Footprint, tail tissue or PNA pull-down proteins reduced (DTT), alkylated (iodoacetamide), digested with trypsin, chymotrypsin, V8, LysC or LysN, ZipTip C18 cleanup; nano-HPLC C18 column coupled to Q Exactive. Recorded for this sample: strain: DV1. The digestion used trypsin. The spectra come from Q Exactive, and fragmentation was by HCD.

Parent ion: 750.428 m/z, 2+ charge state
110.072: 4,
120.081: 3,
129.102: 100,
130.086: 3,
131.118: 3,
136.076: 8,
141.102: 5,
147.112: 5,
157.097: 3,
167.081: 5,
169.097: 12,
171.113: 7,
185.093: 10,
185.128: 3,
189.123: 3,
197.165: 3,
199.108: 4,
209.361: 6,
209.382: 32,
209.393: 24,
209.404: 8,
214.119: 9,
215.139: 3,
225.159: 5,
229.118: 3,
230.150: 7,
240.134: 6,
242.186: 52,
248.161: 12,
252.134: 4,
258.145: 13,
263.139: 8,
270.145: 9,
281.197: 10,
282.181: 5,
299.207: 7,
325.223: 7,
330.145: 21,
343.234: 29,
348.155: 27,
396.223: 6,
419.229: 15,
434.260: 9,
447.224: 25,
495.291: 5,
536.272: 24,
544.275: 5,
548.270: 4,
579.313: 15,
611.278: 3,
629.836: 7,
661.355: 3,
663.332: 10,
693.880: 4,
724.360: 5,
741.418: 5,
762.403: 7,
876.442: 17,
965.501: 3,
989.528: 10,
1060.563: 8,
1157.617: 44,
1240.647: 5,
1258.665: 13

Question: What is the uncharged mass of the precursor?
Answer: Neutral mass: 1498.841 Da; formula: (m/z − 1.00728) × 2.

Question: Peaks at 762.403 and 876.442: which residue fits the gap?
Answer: The separation is 114.039, consistent with asparagine (N) at residue mass 114.043.

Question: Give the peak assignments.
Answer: {"147.112": "y1 +K", "248.161": "y2 +T", "434.260": "y4 +SV", "663.332": "y6 +ND", "762.403": "y7 +V", "876.442": "y8 +N", "989.528": "y9 +I", "1060.563": "y10 +A", "1157.617": "y11 +P", "579.313": "y11^2", "1258.665": "y12 +T", "629.836": "y12^2", "693.880": "y13^2 +K", "242.186": "b2 +LK", "343.234": "b3 +T", "129.102": "y1-18", "130.086": "y1-17", "230.150": "y2-18", "1240.647": "y12-18", "225.159": "b2-17", "325.223": "b3-18", "741.418": "prec-18^2", "252.134": "internal-TPA-18", "270.145": "internal-TPA", "282.181": "internal-PAI", "396.223": "internal-PAIN", "495.291": "internal-PAINV"}

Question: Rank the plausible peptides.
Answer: LKTPAINVNDSVTK - firm

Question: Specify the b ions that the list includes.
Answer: b2 and b3.

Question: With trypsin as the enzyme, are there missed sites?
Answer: 1 (after K2).